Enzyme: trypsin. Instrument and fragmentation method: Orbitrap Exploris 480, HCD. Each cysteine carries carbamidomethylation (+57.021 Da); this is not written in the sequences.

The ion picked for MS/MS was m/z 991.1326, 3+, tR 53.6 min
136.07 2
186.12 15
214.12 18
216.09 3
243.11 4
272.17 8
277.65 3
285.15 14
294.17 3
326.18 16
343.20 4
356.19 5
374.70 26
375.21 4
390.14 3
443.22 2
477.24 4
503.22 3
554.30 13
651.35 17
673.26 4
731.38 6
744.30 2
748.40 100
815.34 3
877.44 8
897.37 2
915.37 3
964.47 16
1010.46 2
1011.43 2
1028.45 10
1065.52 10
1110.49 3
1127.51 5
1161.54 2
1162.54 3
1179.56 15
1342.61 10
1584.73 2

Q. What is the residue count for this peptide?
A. Length: 27 residues.

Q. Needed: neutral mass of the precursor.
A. 2970.376 Da, calculated as (m/z − 1.00728) × 3.

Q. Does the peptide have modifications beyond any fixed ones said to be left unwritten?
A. Yes, it is modified: oxidation on M13.

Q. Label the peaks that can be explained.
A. [(272.17, "y2"), (343.20, "y3"), (554.30, "y5"), (277.65, "y5(2+)"), (651.35, "y6"), (326.18, "y6(2+)"), (748.40, "y7"), (374.70, "y7(2+)"), (877.44, "y8"), (964.47, "y9"), (1065.52, "y10"), (1179.56, "y11"), (1342.61, "y12"), (1584.73, "y14"), (214.12, "b2"), (285.15, "b3"), (356.19, "b4"), (443.22, "b5"), (915.37, "b9"), (1028.45, "b10"), (1127.51, "b11"), (731.38, "y7-17"), (1161.54, "y11-18"), (1162.54, "y11-17"), (1110.49, "b11-17"), (186.12, "a2"), (216.09, "int(SQ)"), (243.11, "int(NQ)"), (390.14, "int(M(+15.99)NQ)"), (477.24, "int(PPPNA)"), (503.22, "int(LM(+15.99)NQ)"), (136.07, "imm(Y)")]

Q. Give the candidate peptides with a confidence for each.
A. NVAASQDDNIVLM(+15.99)NQYNTSEPPPNAPR
How sure: 99%